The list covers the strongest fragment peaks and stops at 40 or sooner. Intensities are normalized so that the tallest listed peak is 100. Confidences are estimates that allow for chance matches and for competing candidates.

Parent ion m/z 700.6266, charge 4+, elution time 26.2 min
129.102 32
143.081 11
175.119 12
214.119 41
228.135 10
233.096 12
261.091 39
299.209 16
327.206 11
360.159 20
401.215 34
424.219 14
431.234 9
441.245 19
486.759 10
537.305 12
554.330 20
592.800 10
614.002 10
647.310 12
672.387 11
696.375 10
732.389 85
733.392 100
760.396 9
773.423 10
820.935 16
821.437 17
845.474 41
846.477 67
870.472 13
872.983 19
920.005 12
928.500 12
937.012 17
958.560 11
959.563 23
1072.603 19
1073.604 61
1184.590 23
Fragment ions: y1 at 175.12, y3 at 431.23, y5 at 647.31, y6 at 760.40, y15++ at 872.98, y16++ at 937.01, y16-NH3++ at 928.50, parent-NH3++++ at 696.38
Best candidate: KAAEALNTQQSLTNKLAEKLTDQQR
Probability correct: 0.90
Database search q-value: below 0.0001; Protein match: Thioredoxin domain-containing protein (Amuc_1484, B2UL33); Taxon: Akkermansia muciniphila; Measured neutral mass: 2798.477 Da; Stretches of unproven order: K1-Q9, S11-K19, T21-D22

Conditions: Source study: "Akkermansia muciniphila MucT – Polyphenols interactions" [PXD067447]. Derived from Akkermansia muciniphila ATCC BAA-835. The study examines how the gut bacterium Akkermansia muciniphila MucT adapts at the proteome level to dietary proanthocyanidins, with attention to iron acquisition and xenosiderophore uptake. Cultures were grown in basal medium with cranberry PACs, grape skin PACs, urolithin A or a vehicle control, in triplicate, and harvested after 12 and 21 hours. Proteins were subjected to digestion with trypsin. MS instrument: Orbitrap Exploris 480 | fragmentation: HCD.